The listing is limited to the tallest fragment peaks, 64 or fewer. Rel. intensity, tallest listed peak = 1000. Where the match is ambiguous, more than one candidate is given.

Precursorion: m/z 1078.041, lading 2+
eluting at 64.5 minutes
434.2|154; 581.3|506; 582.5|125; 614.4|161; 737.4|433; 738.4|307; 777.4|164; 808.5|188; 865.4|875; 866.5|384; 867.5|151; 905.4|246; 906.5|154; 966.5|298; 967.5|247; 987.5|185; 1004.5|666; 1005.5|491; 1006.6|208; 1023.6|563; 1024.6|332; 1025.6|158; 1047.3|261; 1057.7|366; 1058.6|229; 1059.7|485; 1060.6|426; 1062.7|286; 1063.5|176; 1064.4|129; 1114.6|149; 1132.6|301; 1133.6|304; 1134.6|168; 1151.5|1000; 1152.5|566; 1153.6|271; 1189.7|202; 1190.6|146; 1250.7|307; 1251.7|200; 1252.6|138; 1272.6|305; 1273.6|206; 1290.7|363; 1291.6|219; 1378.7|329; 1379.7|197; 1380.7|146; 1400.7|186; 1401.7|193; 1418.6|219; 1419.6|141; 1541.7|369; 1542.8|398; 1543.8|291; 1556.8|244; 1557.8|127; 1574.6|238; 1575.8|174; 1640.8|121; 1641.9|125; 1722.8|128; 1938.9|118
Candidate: ASGADIVYQVAGGTGAGVFSEAK (prob. 99%)
Modified residues: none; Molecular formula: C94H147N25O33; Monoisotopic mass: 2154.0593 Da; Explained intensity: 68%; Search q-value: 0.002; Stretches of unproven order: A1-I6, A11-G12, G17-V18, S20-K23
Labelled peaks:
| m/z | ion |
|---|---|
| 434.2 | y4 |
| 581.3 | y5 |
| 582.5 | y5+i |
| 614.4 | b7 |
| 737.4 | y7 |
| 777.4 | b8 |
| 808.5 | y8 |
| 865.4 | y9 |
| 866.5 | y9+i |
| 905.4 | b9 |
| 906.5 | b9+i |
| 966.5 | y10 |
| 987.5 | b10-NH3 |
| 1004.5 | b10 |
| 1005.5 | b10+i |
| 1023.6 | y11 |
| 1024.6 | y11+i |
| 1114.6 | b12-H2O |
| 1132.6 | b12 |
| 1151.5 | y13 |
| 1152.5 | y13+i |
| 1189.7 | b13 |
| 1190.6 | b13+i |
| 1250.7 | y14 |
| 1251.7 | y14+i |
| 1272.6 | b14-H2O |
| 1290.7 | b14 |
| 1291.6 | b14+i |
| 1378.7 | y15 |
| 1379.7 | y15+i |
| 1400.7 | b16-H2O |
| 1401.7 | b16-NH3 |
| 1418.6 | b16 |
| 1419.6 | b16+i |
| 1541.7 | y16 |
| 1542.8 | y16+i |
| 1556.8 | b18-H2O |
| 1640.8 | y17 |
| 1641.9 | y17+i |

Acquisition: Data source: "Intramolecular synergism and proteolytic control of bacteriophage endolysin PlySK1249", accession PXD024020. Species listed for the study: Streptococcus agalactiae FSL S3-026 and Streptococcus dysgalactiae subsp. equisimilis SK1249. The study examines how the multidomain architecture of the Streptococcus dysgalactiae phage endolysin PlySK1249 (amidase, LysM binding and CHAP endopeptidase domains) contributes to lysis and how host cell wall proteases cleave it. LC-MS/MS was used for three purposes: peptidoglycan digests from the full enzyme and truncated constructs, gel bands of proteolysed endolysin, and size-exclusion fractions of a cell wall protein extract, to identify the proteases. Peptidoglycan digests were filtered (5 kDa) and C18-desalted; gel bands and FASP-digested fractions were trypsin-digested. Nano-LC C18 reversed phase, data-dependent HCD on Q Exactive Plus or Orbitrap Fusion. Peptides were generated by digestion with trypsin. Low-resolution MS/MS; allow 0.5 m/z on fragment masses.